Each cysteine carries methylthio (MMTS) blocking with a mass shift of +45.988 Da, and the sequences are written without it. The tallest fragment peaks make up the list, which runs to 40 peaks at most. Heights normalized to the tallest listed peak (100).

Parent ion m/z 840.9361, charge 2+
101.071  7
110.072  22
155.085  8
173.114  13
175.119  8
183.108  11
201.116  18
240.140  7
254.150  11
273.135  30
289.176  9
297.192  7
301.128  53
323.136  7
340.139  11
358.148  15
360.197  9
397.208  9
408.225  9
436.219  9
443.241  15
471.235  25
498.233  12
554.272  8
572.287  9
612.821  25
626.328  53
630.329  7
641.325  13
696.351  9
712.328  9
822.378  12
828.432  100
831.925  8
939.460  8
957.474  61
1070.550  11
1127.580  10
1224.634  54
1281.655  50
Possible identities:
1. VTAQGPGIEPTGNVANR (confidence 99%)
Modifications: none | Chemical formula: C70H117N23O25 | Precursor mass error: -0.9 ppm | Cleavages seen: 9 of 16 | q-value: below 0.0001 | From protein: Filamin (Q90WF1) | Order not shown by the fragments: V1-Q4, P10-T11, G12-V14, A15-N16
Peak labels:
101.071  7 immonium Q
110.072  22 none
155.085  8 none
173.114  13 none
175.119  8 y1
183.108  11 none
201.116  18 none
240.140  7 none
254.150  11 b3-H2O
273.135  30 none
289.176  9 none
297.192  7 none
301.128  53 none
323.136  7 none
340.139  11 none
358.148  15 none
360.197  9 y3
397.208  9 int. PGIE
408.225  9 none
436.219  9 none
443.241  15 none
471.235  25 none
498.233  12 none
554.272  8 none
572.287  9 none
612.821  25 y12^2
626.328  53 none
630.329  7 y6
641.325  13 y13^2
696.351  9 y14-H2O^2
712.328  9 none
822.378  12 none
828.432  100 y8
831.925  8 precursor-H2O^2
939.460  8 y9-H2O
957.474  61 y9
1070.550  11 y10
1127.580  10 y11
1224.634  54 y12
1281.655  50 y13

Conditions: This one is from Gallus gallus. Experimental condition: strain: specific-pathogen-free White Leghorn; material: spleen; time: 4 days post-infection. Enzyme used for proteolysis: trypsin. Spectrometer: Q Exactive.